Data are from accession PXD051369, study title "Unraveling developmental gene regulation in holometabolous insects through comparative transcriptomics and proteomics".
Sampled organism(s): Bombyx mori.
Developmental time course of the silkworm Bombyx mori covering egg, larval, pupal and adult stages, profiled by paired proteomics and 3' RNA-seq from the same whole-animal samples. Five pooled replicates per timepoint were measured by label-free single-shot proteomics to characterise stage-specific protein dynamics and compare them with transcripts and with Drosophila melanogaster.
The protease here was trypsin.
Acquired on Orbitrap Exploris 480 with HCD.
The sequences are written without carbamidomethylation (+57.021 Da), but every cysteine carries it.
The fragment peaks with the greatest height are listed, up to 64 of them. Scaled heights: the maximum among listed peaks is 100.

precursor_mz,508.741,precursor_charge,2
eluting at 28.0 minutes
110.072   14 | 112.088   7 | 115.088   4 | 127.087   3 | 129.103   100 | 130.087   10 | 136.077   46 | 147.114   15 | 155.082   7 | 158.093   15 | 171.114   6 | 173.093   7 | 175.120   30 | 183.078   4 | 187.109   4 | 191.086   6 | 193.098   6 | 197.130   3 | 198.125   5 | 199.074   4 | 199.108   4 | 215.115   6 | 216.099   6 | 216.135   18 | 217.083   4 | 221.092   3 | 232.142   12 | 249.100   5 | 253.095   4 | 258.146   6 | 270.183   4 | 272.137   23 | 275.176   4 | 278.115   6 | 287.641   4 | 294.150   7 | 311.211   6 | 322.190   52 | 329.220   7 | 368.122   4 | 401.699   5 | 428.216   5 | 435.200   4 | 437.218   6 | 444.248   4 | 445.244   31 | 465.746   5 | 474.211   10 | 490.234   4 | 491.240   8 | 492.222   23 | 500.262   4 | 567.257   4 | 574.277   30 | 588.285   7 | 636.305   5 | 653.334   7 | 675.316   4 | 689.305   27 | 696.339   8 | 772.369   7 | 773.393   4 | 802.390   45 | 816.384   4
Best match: EAYNTYQK (prob. 0.90)
PTMs: none; Formula: C45H65N11O16; Bond coverage: 4 of 7; Protein's organism: Bombyx mori; Precursor neutral mass: 1015.467 Da; Residues the ladder does not order: E1-A2, N4-Y6
Peak identities:
  129.103 y1-H2O
  136.077 immonium Y
  147.114 y1
  130.087 y1-NH3
  173.093 a2
  653.334 y5
  258.146 y2-NH3
  636.305 y5-NH3
  183.078 b2-H2O
  816.384 y6
  275.176 y2
Probably co-isolated: SKLDHDFR/2 at m/z 509.26, with y1 175.120, b2 216.135, y2 322.190, b3 329.220, b4 444.248, y4 574.277, y5 689.305, y6 802.390